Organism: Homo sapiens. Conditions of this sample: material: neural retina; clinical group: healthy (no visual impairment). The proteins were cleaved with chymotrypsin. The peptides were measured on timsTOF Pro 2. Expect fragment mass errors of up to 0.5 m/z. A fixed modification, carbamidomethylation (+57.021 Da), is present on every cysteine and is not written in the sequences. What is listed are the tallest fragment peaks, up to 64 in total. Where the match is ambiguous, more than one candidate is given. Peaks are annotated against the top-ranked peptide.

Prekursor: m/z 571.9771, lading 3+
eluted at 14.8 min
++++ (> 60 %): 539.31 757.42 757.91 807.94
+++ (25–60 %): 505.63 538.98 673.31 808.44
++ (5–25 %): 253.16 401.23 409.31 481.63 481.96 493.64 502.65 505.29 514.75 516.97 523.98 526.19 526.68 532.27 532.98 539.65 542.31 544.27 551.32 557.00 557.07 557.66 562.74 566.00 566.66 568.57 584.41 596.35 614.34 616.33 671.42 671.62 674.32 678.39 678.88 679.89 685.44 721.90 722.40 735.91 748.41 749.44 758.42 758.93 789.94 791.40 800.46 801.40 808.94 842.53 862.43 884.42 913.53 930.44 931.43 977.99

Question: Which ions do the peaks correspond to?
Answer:
m/z 253.16: y2 +PH
m/z 544.27: y4 +YQ
m/z 673.31: y5 +E
m/z 801.40: y6 +K
m/z 401.23: y6(2+)
m/z 930.44: y7 +E
m/z 614.34: y10(2+) +AII
m/z 678.39: y11(2+) +K
m/z 721.90: y12(2+) +S
m/z 757.42: y13(2+) +A
m/z 807.94: y14(2+) +T
m/z 539.31: y14(3+)
m/z 671.42: b7
m/z 913.53: b9 +IE
m/z 526.19: y4-H2O
m/z 674.32: y5 isotope

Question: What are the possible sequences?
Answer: VTASKAIIEKEYQPH [almost certain, 99%]

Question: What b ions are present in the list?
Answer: b7 and b9.

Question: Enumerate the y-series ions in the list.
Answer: y2, y4, y5, y6, y7, y10, y11, y12, y13 and y14.